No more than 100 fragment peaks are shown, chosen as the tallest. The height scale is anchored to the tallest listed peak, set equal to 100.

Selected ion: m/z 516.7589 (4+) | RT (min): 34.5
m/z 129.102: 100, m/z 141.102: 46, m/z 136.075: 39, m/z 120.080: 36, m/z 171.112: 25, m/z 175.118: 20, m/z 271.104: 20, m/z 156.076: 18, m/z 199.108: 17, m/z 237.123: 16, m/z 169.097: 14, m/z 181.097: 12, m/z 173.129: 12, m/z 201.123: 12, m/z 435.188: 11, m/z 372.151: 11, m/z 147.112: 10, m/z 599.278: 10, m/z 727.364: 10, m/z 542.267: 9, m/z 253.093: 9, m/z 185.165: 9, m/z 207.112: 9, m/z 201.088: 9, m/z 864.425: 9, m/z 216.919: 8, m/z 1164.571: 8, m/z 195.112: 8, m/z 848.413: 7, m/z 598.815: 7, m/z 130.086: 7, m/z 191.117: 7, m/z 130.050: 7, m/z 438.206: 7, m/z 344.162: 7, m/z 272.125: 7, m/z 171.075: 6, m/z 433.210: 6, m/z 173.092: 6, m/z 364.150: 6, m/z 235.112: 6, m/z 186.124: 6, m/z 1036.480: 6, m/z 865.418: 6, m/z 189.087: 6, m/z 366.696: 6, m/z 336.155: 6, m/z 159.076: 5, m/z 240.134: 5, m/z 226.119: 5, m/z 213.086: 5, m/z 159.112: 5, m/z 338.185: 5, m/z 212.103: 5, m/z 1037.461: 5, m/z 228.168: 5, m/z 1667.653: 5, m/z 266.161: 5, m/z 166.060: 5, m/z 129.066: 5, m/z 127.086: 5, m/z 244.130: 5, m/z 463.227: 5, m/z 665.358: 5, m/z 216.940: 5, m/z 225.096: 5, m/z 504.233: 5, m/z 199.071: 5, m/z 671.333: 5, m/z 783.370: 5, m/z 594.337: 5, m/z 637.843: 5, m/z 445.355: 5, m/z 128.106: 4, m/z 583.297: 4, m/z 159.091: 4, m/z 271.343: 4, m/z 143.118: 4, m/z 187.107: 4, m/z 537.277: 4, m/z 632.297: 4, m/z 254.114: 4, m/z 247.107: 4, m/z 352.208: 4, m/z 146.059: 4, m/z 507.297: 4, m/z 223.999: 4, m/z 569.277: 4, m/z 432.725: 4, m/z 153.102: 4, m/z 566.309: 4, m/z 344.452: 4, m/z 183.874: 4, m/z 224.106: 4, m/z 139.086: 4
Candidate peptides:
1. APPTYAEAVKGDHKVQTHD (prob. 0.90)
Molecular formula: C90H138N26O30
Calculated monoisotopic mass: 2063.0072 Da
Mass error: -0.3 ppm
Cleavages seen: 8 of 18
Source protein: Sensitive to high expression protein 9 homolog, mitochondrial (IFM60648_01604, A0ABQ0ZUV9)
Residues: 144-162
Ion assignments: y2+ (271.104), y3+ (372.151), y5+ (599.278), y6+ (727.364), y7+ (864.425), y7++ (432.725), y9+ (1036.480), y10+ (1164.571), b2+ (169.097), y2-H2O+ (253.093), b6-H2O+ (583.297), b8-H2O+ (783.370), a2+ (141.102), AEA-H2O internal (254.114), AEA internal (272.125), TYA internal (336.155), YAE internal (364.150), PTYA internal (433.210), YAEA internal (435.188), KGDH internal (438.206), imm Y (136.075)

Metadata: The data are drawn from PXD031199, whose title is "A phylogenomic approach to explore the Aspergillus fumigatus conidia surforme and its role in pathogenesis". Sample details: material: conidial surface peptides (trypsin shaving); medium: potato dextrose agar. The protease here was trypsin. Note that the instrument was Q Exactive HF.